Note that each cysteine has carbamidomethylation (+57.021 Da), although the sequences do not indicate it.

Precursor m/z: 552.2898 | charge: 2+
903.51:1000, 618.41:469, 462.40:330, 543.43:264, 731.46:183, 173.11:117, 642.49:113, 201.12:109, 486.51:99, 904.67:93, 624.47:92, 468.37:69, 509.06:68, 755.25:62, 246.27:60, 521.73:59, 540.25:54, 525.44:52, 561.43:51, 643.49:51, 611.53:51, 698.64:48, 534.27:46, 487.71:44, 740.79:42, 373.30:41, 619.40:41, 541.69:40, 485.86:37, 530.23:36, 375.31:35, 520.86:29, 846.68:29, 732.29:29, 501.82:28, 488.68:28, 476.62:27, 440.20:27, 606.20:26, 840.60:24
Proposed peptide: TVGDLGVSEAR (high, 99%)
Formula: C45H78N14O18
Calculated mass: 1102.5619 Da
Backbone bonds with an ion: 8 of 10
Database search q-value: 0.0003
Fragment assignments:
903.51 → y9
618.41 → y6
462.40 → y4
731.46 → y7
173.11 → a2
642.49 → b7
201.12 → b2
486.51 → b5
904.67 → y9 isotope
624.47 → b7-H2O
468.37 → b5-H2O
246.27 → y2
525.44 → b6-H2O
561.43 → y5
643.49 → b7 isotope
487.71 → b5 isotope
373.30 → b4
619.40 → y6 isotope
375.31 → y3
846.68 → y8
732.29 → y7 isotope
840.60 → b9-H2O

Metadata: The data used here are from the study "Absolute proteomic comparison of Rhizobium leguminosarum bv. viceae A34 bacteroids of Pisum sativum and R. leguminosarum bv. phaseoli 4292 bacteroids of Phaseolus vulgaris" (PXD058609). Sample details: material: root nodule bacteroids. The protein sample was treated with trypsin for digestion. Instrument and fragmentation method: LTQ Orbitrap, CID. Fragments were measured at unit resolution, so match them within 0.5 m/z.